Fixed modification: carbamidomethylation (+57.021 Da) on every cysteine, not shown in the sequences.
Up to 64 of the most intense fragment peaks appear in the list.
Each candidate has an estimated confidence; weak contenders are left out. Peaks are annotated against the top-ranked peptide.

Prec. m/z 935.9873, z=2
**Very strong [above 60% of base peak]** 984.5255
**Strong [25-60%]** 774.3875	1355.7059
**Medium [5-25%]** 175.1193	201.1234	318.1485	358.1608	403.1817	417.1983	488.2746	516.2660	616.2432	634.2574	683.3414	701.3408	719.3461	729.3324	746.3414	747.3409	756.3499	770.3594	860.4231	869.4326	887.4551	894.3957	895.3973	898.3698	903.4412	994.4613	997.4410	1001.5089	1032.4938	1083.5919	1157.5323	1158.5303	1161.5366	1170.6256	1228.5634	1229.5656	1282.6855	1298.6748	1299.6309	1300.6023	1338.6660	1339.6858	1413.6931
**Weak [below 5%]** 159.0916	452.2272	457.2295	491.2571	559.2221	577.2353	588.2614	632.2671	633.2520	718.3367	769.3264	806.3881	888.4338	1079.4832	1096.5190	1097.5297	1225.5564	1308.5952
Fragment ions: 175.1193: y1, 491.2571: y5, 774.3875: y7, 984.5255: y9, 1083.5919: y10, 1170.6256: y11, 1298.6748: y12, 1355.7059: y13, 201.1234: b2, 417.1983: b4, 516.2660: b5, 701.3408: b7, 887.4551: b9, 683.3414: b7-18, 869.4326: b9-18, 488.2746: a5, 403.1817: int. STDV, 159.0916: imm(W)
Putative peptide: ISTDVGQSVPIPWTASGR
Estimated probability: 99%
Runners-up: none close
Explained intensity: 47%
Bond coverage: 10 of 17
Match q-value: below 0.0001
Precursor neutral mass: 1869.960 Da
Probable second peptide in the scan: VDTNTGPAILMDNNPLGK (2+), giving 588.2614: b6, 756.3499: b8, 1001.5089: y9, 1282.6855: y12

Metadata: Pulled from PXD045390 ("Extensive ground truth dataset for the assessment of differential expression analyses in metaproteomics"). Proteins were subjected to digestion with trypsin. Recorded with HCD fragmentation (instrument: Orbitrap Exploris 480).